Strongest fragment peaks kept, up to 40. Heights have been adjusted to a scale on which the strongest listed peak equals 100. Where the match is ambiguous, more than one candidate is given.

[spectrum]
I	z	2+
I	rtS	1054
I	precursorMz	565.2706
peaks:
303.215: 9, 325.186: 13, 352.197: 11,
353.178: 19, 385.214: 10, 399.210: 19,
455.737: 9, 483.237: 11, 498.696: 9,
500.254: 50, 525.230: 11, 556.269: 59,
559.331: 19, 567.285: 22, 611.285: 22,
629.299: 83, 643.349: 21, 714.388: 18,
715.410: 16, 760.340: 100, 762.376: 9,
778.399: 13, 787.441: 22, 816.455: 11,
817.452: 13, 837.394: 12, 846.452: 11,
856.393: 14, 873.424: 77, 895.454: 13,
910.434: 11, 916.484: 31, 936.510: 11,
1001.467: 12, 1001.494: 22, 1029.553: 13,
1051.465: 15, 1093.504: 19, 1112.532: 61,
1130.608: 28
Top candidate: QQLMETSHR
Posterior probability: 99%
Other possibilities: none
Mods: none
Molecular formula: C45H76N16O16S
Error: -7.0 ppm
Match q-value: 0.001
Protein: Beta-galactosidase (lacZ, Q8X685)
Protein positions: 966-974
Protein's organism: Escherichia coli
Order not shown by the fragments: S7-R9
Labelled peaks: 352.197 b3-18; 353.178 b3-17; 399.210 y3; 483.237 b4-18; 500.254 y4; 556.269 prec-18^2; 611.285 y5-18; 629.299 y5; 760.340 y6; 856.393 y7-17; 873.424 y7

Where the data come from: Species listed for the study: Saccharomyces cerevisiae and Escherichia coli str. K-12 substr. W3110. Conditions of this sample: extract: newly synthesised protein eluate (amino acid-blocked streptavidin beads). Protease: trypsin. The instrument used was Bruker Daltonics timsTOF series.